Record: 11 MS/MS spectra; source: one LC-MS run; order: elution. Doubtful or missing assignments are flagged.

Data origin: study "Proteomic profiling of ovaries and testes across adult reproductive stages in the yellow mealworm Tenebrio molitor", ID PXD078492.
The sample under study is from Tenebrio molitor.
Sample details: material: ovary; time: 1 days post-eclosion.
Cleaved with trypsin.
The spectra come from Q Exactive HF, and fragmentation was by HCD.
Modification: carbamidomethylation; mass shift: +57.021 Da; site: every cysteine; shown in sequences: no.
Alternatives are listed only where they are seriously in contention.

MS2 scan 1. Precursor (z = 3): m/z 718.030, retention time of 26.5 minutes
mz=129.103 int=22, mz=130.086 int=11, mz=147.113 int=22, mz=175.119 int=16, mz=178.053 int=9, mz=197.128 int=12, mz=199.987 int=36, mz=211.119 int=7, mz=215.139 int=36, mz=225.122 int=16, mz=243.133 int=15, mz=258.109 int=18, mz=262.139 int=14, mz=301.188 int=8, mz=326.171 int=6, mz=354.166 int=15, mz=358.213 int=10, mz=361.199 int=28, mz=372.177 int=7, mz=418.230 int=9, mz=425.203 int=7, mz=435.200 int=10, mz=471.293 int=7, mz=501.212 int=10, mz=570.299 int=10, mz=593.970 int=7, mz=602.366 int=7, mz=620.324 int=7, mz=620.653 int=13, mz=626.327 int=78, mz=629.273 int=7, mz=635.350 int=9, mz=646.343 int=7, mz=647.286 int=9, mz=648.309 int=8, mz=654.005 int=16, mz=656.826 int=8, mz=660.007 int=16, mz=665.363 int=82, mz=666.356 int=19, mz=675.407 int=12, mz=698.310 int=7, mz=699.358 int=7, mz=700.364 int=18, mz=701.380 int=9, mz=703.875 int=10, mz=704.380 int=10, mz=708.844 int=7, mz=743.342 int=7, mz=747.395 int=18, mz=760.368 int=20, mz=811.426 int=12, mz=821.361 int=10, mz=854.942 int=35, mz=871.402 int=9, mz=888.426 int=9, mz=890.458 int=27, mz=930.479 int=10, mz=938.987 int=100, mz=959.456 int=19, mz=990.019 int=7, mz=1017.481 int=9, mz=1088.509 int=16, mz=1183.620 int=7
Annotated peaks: {"175.119": "y1", "635.350": "y12 2+", "703.875": "y13 2+", "747.395": "y14 2+", "811.426": "y15 2+", "854.942": "y16 2+", "890.458": "y17 2+", "938.987": "y18 2+", "626.327": "y18 3+", "660.007": "y19 3+", "930.479": "y18-NH3 2+", "258.109": "b3-H2O", "704.380": "y13 2+ isotope"}
Assignment: SSTPASQSHATRPSSPLSPTR, 0.90
Matched intensity: 34%
Backbone bonds with an ion: 9 of 20

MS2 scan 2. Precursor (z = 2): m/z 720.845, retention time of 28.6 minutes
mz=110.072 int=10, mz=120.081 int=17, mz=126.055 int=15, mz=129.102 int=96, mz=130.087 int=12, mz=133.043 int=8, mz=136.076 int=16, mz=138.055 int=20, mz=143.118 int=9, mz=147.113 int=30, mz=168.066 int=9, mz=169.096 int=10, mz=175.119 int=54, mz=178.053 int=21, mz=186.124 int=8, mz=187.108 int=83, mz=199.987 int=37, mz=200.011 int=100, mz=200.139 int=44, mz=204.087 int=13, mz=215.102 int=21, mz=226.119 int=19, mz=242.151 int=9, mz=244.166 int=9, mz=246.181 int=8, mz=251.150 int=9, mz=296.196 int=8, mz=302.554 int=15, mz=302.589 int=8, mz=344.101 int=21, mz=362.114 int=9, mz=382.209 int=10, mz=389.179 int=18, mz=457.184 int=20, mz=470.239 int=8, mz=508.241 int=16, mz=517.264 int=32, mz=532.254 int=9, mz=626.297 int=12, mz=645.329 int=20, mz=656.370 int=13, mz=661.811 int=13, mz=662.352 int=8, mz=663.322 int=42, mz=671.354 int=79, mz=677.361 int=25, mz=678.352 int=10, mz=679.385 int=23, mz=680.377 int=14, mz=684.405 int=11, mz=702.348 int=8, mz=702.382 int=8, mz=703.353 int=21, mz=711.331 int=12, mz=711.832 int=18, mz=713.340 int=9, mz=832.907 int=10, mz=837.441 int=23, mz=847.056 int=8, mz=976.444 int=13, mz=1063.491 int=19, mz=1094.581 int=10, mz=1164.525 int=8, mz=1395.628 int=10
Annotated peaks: nothing assigned
Assignment: unidentified

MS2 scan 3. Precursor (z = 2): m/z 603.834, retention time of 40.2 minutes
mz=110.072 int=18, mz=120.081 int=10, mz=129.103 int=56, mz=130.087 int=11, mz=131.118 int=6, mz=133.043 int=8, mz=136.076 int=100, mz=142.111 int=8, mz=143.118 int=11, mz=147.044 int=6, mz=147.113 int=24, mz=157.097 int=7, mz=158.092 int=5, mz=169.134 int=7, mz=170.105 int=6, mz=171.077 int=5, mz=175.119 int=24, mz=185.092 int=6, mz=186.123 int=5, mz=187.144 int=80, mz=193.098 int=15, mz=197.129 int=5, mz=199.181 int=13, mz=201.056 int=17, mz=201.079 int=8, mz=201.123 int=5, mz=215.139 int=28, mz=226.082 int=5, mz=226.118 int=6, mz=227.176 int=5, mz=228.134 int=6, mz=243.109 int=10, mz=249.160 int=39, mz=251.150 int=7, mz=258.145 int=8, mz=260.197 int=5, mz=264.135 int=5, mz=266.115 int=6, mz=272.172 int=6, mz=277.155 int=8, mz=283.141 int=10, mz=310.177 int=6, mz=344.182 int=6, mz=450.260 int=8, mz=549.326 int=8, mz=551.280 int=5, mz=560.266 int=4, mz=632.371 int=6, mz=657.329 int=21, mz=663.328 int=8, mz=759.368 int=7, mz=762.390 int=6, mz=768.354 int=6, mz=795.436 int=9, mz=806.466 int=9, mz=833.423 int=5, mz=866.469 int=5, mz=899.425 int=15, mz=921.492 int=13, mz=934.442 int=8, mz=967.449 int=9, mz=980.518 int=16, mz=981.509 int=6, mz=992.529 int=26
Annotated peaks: {"147.113": "y1", "450.260": "y4", "549.326": "y5", "806.466": "y8", "921.492": "y9", "992.529": "y10", "215.139": "b2", "129.103": "y1-H2O", "130.087": "y1-NH3", "197.129": "b2-H2O", "187.144": "a2", "258.145": "internal GTV"}
Assignment: TLADGTVVTTTK, 0.90
Matched intensity: 33%
Backbone bonds with an ion: 6 of 11

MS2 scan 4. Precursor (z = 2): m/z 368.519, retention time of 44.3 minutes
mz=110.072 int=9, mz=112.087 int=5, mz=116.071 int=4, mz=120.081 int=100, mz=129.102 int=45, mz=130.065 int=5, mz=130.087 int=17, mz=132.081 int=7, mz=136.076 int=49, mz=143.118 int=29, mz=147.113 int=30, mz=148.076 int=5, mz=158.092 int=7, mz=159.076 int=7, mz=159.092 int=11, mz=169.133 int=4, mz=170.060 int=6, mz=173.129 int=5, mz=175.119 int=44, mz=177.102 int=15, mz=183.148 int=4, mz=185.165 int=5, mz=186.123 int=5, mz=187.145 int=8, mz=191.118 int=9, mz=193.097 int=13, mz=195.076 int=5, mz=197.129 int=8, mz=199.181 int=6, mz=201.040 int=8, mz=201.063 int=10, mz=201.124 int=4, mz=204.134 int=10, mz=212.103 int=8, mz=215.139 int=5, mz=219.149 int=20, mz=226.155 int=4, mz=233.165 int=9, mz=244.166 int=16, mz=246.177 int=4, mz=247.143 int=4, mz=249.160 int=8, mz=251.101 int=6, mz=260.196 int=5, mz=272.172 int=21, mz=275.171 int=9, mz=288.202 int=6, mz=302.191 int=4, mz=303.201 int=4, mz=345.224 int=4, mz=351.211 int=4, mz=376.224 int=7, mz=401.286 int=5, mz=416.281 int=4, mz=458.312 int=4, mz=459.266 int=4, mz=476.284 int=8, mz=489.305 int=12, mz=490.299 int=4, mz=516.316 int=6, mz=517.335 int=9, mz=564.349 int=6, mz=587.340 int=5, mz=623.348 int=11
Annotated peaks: nothing assigned
Assignment: unidentified

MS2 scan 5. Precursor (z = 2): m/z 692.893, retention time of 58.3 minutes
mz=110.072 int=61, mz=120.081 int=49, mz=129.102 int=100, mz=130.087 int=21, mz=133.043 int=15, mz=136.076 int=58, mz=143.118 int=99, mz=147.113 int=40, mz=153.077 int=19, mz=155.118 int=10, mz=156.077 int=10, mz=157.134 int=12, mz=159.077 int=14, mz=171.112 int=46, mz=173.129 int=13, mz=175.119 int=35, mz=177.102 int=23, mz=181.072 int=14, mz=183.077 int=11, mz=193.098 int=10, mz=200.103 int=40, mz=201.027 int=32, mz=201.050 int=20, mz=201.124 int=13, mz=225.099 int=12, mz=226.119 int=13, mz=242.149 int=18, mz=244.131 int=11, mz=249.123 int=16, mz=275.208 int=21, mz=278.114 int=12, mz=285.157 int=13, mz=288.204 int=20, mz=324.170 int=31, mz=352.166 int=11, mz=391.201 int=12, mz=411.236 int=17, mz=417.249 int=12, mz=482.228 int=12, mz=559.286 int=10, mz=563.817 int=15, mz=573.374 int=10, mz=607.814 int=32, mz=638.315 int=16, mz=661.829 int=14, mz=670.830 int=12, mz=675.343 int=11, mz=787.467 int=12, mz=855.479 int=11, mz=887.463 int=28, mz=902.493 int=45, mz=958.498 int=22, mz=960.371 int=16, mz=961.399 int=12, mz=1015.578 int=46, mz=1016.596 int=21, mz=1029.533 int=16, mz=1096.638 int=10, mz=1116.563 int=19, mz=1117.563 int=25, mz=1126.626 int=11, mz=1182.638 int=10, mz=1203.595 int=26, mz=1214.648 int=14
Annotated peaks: {"147.113": "y1", "275.208": "y2", "573.374": "y5", "787.467": "y7", "902.493": "y8", "1015.578": "y9", "171.112": "b2", "242.149": "b3", "129.102": "y1-H2O", "130.087": "y1-NH3", "143.118": "a2", "285.157": "internal VNA"}
Assignment: GIAQLDDVNAIKK, 0.99
Matched intensity: 32%
Backbone bonds with an ion: 8 of 12

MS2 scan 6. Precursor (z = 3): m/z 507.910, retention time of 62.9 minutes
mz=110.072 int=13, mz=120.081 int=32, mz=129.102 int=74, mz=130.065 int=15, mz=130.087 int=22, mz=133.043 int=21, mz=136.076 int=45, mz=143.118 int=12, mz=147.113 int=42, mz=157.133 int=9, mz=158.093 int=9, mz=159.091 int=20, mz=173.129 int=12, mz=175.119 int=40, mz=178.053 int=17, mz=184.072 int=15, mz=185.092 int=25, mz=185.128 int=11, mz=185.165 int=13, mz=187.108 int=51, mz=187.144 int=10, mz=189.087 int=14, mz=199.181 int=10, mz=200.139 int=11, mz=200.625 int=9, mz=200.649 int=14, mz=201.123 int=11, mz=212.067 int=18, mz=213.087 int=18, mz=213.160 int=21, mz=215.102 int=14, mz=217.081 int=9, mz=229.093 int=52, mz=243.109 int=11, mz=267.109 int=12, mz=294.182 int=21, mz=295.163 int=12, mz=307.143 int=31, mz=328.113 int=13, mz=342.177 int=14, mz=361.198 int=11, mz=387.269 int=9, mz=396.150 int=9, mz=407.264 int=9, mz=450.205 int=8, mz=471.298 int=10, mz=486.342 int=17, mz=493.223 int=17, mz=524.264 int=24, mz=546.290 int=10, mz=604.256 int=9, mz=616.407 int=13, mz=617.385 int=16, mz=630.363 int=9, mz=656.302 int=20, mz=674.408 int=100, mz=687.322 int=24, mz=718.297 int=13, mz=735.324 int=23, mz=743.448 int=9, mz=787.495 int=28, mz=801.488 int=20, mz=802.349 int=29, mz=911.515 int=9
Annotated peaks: {"147.113": "y1", "307.143": "y2", "493.223": "y3", "735.324": "y5", "158.093": "b2 2+", "129.102": "y1-H2O", "130.087": "y1-NH3", "604.256": "y4-NH3", "718.297": "y5-NH3", "656.302": "b5-H2O", "133.043": "Imm-C(cam)", "159.091": "Imm-W"}
Assignment: KWEETINQWCK, 0.90
Matched intensity: 24%
Backbone bonds with an ion: 5 of 10

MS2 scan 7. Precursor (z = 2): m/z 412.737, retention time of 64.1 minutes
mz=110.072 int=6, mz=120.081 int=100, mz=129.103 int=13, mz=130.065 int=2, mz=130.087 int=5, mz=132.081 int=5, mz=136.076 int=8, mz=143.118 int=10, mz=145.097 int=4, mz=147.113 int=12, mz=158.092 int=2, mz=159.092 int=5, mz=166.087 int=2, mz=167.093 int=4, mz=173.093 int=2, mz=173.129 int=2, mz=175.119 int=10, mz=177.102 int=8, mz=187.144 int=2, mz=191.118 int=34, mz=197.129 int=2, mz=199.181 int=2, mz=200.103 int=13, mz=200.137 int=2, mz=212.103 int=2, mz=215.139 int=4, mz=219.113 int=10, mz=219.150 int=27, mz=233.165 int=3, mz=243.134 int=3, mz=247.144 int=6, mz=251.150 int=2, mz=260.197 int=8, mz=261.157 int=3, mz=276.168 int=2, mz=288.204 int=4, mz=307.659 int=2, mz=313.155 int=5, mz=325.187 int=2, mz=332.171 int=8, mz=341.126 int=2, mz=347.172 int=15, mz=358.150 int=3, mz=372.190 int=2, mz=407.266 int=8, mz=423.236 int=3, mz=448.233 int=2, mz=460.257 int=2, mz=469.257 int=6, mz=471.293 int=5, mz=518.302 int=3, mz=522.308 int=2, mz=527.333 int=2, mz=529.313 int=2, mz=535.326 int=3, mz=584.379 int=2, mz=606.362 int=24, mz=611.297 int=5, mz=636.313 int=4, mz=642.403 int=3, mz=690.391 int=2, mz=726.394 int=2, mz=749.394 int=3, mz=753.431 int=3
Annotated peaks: {"147.113": "y1", "260.197": "y2", "407.266": "y3", "535.326": "y4", "606.362": "y5", "753.431": "y6", "219.113": "b2", "129.103": "y1-H2O", "130.087": "y1-NH3", "518.302": "y4-NH3", "191.118": "a2", "200.103": "internal AQ", "347.172": "internal FAQ", "460.257": "internal AQFL", "120.081": "Imm-F"}
Assignment: AFAQFLK, 0.95
Matched intensity: 56%
Backbone bonds with an ion: 6 of 6

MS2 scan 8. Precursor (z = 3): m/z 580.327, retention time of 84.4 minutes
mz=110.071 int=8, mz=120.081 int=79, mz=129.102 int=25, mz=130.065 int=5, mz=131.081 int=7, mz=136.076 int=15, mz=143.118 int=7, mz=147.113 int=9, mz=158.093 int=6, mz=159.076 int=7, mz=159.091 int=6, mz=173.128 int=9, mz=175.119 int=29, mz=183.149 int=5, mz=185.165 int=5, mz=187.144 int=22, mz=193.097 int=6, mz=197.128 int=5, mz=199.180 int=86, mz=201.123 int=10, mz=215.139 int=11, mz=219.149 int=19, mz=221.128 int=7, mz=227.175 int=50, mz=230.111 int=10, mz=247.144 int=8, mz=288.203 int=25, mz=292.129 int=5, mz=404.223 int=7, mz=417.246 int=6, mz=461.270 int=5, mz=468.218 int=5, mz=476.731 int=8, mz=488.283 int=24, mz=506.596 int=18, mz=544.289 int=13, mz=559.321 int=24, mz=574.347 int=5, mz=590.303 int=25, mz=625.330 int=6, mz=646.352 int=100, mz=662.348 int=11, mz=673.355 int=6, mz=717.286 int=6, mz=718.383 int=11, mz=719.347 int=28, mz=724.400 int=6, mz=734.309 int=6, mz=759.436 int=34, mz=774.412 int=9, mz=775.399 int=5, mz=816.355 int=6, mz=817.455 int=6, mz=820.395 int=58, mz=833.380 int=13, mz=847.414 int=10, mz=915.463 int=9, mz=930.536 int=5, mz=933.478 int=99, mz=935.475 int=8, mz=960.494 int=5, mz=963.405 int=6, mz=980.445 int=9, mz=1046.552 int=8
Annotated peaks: nothing assigned
Assignment: not identified

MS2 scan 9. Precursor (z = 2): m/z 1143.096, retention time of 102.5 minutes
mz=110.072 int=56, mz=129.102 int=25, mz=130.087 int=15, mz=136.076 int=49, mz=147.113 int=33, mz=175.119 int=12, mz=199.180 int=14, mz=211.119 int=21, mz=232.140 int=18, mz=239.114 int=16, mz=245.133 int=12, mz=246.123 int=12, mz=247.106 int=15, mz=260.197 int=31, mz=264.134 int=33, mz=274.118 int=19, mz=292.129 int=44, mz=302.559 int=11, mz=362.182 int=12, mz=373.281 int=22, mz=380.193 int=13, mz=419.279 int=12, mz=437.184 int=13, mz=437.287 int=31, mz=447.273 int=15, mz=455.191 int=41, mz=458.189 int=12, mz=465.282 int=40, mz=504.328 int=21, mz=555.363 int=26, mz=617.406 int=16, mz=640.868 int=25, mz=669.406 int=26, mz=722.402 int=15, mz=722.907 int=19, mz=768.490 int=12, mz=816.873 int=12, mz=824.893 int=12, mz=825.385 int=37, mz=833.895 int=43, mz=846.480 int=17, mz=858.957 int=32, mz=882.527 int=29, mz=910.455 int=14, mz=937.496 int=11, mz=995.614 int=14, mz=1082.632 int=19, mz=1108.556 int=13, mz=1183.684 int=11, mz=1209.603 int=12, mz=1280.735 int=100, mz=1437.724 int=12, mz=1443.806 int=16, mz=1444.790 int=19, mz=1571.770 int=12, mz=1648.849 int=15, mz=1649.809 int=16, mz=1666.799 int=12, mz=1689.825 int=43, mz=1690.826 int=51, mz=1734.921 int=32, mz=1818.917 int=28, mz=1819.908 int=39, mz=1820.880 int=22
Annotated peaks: nothing assigned
Assignment: none found
Seems to contain ions of: IITHPNFNGNTLDNDIMLIK, charge 2, m/z 1142.09; its peaks: y1 147.113, y2 260.197, y3 373.281, b4 465.282, y5 617.406, y7 846.480, b10 1108.556, b11 1209.603

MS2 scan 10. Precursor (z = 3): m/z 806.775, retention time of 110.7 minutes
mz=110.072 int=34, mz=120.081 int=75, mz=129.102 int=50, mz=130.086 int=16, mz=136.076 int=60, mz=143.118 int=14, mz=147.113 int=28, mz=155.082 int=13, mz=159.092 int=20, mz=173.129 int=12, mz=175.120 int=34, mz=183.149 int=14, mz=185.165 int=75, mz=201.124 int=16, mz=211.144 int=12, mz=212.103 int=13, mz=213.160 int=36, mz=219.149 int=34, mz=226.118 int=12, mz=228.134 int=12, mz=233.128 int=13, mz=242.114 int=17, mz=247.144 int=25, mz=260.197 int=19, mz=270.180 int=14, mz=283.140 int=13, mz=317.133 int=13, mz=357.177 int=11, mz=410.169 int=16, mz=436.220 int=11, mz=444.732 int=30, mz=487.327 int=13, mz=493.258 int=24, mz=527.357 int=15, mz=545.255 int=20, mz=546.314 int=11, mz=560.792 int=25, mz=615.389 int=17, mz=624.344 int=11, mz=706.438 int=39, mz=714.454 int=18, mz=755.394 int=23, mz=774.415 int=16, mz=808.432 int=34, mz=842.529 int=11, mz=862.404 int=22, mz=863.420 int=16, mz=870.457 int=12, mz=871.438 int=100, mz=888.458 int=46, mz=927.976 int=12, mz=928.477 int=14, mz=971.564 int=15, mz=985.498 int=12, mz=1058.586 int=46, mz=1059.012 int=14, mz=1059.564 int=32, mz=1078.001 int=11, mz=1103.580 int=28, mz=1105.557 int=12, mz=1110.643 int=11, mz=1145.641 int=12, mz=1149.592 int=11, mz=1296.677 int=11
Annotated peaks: {"147.113": "y1", "260.197": "y2", "487.327": "y4", "615.389": "y5", "714.454": "y6", "971.564": "y8", "1058.586": "y9", "1103.580": "y19 2+", "213.160": "b2", "129.102": "y1-H2O", "130.086": "y1-NH3", "185.165": "a2", "357.177": "internal EQV", "110.072": "Imm-H", "136.076": "Imm-Y"}
Assignment: VLPPTLHIDNPYSEQVQNLLK, 0.90
Matched intensity: 32%
Backbone bonds with an ion: 8 of 20

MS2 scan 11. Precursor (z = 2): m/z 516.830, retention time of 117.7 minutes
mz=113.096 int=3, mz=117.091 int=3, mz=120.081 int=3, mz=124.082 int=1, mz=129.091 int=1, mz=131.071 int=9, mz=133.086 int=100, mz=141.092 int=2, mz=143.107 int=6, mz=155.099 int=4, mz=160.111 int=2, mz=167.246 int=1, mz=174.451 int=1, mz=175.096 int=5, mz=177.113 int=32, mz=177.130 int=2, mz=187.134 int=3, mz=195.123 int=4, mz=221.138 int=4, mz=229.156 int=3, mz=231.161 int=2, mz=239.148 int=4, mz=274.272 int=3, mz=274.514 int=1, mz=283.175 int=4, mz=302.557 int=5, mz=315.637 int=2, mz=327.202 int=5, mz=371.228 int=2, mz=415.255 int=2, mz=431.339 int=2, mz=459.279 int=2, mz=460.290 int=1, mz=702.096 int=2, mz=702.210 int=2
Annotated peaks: nothing assigned
Assignment: none found